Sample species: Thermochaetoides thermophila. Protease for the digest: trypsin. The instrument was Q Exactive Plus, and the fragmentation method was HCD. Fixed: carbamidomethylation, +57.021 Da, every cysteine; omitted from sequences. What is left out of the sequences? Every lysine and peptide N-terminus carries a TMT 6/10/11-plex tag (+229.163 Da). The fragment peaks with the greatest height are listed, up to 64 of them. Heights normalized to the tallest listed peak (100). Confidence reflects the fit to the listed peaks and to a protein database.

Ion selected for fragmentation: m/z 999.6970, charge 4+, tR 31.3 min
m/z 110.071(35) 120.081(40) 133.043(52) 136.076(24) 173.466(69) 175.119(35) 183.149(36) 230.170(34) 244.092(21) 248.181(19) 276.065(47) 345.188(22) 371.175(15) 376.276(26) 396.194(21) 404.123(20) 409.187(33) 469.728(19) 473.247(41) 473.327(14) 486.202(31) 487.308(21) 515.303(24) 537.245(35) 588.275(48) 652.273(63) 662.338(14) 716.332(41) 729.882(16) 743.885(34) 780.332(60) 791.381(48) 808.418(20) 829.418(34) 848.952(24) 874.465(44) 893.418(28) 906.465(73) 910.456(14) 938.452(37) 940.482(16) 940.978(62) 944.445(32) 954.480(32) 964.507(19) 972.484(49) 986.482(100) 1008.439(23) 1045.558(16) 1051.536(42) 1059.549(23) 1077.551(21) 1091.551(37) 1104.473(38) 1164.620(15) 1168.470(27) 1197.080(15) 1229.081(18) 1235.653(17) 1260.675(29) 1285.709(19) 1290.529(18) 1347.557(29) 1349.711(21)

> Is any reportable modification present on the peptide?
Yes. The peptide carries the following: oxidation on M4 and oxidation on M31.

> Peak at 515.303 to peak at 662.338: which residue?
Subtraction gives 147.035, which matches the residue mass of methionine (M) with oxidation (147.035).

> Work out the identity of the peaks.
[(175.119, "y1 +R"), (409.187, "y3 +SM(ox)"), (537.245, "y4 +Q"), (652.273, "y5 +D"), (780.332, "y6 +Q"), (893.418, "y7 +L"), (1008.439, "y8 +D"), (1168.470, "y9 +C"), (515.303, "b3 +EGV"), (662.338, "b4 +M(ox)"), (791.381, "b5 +E"), (938.452, "b6 +F"), (1051.536, "b7 +L"), (1164.620, "b8 +L"), (1235.653, "b9 +A"), (1349.711, "b10 +N"), (743.885, "b11(2+) +H"), (848.952, "b13(2+) +PL"), (906.465, "b14(2+) +D"), (986.482, "b15(2+) +C"), (1091.551, "b17(2+) +PI"), (1229.081, "b19(2+) +CD"), (345.188, "y3-CH4SO"), (473.247, "y4-CH4SO"), (588.275, "y5-CH4SO"), (716.332, "y6-CH4SO"), (829.418, "y7-CH4SO"), (944.445, "y8-CH4SO"), (1104.473, "y9-CH4SO"), (1347.557, "y12-CH4SO"), (1285.709, "b10-CH4SO"), (487.308, "a3"), (910.456, "a6"), (244.092, "int DQ"), (276.065, "int DC"), (371.175, "int CPI"), (404.123, "int CDQ"), (486.202, "int PLDC"), (110.071, "Imm-H"), (120.081, "Imm-F"), (133.043, "Imm-C(cam)"), (230.170, "whole tag")]

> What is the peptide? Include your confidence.
1. EGVM(ox)EFLLANHPLDCPICDQGGECDLQDQSM(ox)R, confident

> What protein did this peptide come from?
NADH-ubiquinone oxidoreductase 78 kDa subunit, mitochondrial (CTHT_0005960, G0RYA1, Chaetomium thermophilum), residues 124 to 155.

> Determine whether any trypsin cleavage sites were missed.
Count: 0.

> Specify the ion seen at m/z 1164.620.
m/z 1164.620 is labelled b8, which refers to the first 8 residues (EGVMEFLL), charge 1+.